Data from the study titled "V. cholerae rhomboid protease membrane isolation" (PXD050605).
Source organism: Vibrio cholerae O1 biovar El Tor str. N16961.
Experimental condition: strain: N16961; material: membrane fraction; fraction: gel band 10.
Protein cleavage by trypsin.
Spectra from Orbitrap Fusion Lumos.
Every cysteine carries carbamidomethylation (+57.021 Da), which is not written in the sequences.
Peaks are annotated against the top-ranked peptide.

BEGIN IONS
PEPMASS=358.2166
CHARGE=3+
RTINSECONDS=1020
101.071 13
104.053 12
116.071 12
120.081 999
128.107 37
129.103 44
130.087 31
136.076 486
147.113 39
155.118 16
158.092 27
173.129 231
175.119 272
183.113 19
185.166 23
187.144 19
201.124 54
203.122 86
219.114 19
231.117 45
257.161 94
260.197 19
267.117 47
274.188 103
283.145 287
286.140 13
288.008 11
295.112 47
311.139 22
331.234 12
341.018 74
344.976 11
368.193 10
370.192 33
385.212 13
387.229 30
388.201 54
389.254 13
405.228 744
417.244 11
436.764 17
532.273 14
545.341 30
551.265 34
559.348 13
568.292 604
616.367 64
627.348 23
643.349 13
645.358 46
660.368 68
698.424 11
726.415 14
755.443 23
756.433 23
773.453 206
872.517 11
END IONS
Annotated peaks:
129.103,y1-H2O
130.087,y1-NH3
147.113,y1
173.129,a2
183.113,b2-H2O
201.124,b2
387.229,y6 2+
436.764,y7 2+
545.341,y4
660.368,y5
755.443,y6-H2O
756.433,y6-NH3
773.453,y6
872.517,y7
Top candidate: VTVLDRIEK, fairly confident
Backbone bonds with an ion: 5 of 8; Protein match: UDP-glucose 4-epimerase (VC_A0774, Q9KLH0); Location: 38-46; Organism: Vibrio cholerae; Observed mass: 1071.628 Da; Residues whose order the peaks leave open: V1-T2, R6-E8